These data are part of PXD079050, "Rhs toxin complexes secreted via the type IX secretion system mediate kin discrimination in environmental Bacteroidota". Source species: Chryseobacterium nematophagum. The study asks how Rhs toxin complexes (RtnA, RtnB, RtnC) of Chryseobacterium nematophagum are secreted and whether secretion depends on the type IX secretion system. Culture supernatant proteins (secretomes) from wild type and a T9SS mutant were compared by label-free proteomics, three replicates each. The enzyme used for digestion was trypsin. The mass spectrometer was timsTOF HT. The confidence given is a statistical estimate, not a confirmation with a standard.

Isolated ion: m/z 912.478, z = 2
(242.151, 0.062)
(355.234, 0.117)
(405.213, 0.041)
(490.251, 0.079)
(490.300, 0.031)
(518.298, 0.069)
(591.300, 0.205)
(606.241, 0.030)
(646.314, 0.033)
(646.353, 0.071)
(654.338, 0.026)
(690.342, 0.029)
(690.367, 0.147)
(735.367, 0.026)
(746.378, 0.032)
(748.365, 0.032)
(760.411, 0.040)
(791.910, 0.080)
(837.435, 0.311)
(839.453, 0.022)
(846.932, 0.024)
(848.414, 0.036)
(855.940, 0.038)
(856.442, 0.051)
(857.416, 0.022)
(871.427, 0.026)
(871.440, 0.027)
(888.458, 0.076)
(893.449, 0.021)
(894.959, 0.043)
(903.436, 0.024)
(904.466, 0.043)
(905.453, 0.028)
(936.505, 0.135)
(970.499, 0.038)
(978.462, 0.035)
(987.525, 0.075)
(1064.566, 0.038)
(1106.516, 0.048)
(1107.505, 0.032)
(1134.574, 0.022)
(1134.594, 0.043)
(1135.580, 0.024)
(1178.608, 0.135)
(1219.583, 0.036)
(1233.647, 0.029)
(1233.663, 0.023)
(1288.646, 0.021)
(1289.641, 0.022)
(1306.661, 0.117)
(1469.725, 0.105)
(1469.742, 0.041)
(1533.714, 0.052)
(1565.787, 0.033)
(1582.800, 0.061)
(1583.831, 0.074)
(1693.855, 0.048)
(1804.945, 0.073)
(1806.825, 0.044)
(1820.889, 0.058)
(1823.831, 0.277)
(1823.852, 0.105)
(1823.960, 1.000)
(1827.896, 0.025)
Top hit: IQLYQNQVFVTDEVK
Assignment confidence: firm, 99%
Chemical formula: C83H130N20O26
Calculated mass: 1822.9465 Da
Explained intensity: 70%
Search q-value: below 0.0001
Source protein: Chaperone protein HtpG (htpG, A0A3M7TIL3)
Protein positions: 300-314
Observed mass: 1822.941 Da
Order not shown by the fragments: D12-K15
Matched peaks:
| m/z | ion |
|---|---|
| 242.151 | b2 |
| 355.234 | b3 |
| 405.213 | internal QLY |
| 490.251 | y4 |
| 490.300 | a4 |
| 518.298 | b4 |
| 591.300 | y5 |
| 646.353 | b5 |
| 690.367 | y6 |
| 735.367 | y12²⁺ |
| 791.910 | y13²⁺ |
| 837.435 | y7 |
| 846.932 | y14-H2O²⁺ |
| 855.940 | y14²⁺ |
| 856.442 | y14²⁺+i |
| 871.427 | b7-NH3 |
| 888.458 | b7 |
| 936.505 | y8 |
| 970.499 | b8-NH3 |
| 987.525 | b8 |
| 1064.566 | y9 |
| 1134.594 | b9 |
| 1178.608 | y10 |
| 1233.663 | b10 |
| 1288.646 | y11-H2O |
| 1289.641 | y11-NH3 |
| 1306.661 | y11 |
| 1469.725 | y12 |
| 1565.787 | y13-NH3 |
| 1582.800 | y13 |
| 1693.855 | y14-NH3 |
| 1823.960 | p |
Likely interfering peptide: YQGQELQETGFYSFK, charge 2, m/z 912.92; its peaks: y6 748.365, y8 978.462, y9 1106.516, y13 1533.714